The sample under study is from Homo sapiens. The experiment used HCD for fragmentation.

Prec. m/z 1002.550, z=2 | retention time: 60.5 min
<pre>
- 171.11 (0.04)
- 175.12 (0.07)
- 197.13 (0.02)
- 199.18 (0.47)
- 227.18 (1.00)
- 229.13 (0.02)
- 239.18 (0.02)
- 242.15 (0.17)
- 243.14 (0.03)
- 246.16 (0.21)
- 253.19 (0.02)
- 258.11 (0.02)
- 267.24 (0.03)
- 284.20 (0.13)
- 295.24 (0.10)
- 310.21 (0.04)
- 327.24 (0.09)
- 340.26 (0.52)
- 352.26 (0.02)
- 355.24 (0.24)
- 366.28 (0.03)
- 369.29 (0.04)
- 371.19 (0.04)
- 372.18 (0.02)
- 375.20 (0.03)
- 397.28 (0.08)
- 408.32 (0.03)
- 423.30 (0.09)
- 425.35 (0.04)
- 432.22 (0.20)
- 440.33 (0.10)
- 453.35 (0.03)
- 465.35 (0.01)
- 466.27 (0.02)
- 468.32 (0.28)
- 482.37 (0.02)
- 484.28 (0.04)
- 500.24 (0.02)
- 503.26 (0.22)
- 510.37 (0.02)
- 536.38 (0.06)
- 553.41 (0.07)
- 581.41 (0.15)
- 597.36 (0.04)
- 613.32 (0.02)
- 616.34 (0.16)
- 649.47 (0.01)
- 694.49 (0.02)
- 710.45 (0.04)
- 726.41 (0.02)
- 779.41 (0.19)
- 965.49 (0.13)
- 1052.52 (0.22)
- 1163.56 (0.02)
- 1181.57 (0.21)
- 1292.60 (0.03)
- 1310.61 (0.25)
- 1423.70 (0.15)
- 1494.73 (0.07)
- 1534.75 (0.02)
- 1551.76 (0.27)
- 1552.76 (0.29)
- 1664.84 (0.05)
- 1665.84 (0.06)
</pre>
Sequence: LLLIGALEESWYLAGEAR, probability 99%
Modified residues: none
Chemical formula: C93H146N22O27
Theoretical neutral mass: 2003.0728 Da
Share of listed intensity explained: 83%
Cleavages seen: 16 of 17
Protein: Phenylethanolamine N-methyltransferase (PNMT, P11086)
Protein positions: 211-228
Organism: Homo sapiens
Order taken from the database: none
Peak identities: [(171.11, "internal IG"), (175.12, "y_1"), (199.18, "a_2"), (227.18, "b_2"), (229.13, "y_2-NH3"), (242.15, "internal IGA"), (243.14, "internal LE"), (246.16, "y_2"), (258.11, "internal AGE"), (284.20, "internal LIG"), (340.26, "b_3"), (355.24, "internal LIGA"), (371.19, "internal GALE"), (372.18, "internal LEE"), (375.20, "y_3"), (397.28, "internal LLIG"), (425.35, "a_4"), (432.22, "y_4"), (453.35, "b_4"), (482.37, "a_5"), (503.26, "y_5"), (510.37, "b_5"), (553.41, "a_6"), (581.41, "b_6"), (616.34, "y_6"), (694.49, "b_7"), (779.41, "y_7"), (965.49, "y_8"), (1052.52, "y_9"), (1163.56, "y_10-H2O"), (1181.57, "y_10"), (1292.60, "y_11-H2O"), (1310.61, "y_11"), (1423.70, "y_12"), (1494.73, "y_13"), (1551.76, "y_14"), (1552.76, "y_14 iso1"), (1664.84, "y_15"), (1665.84, "y_15 iso1")]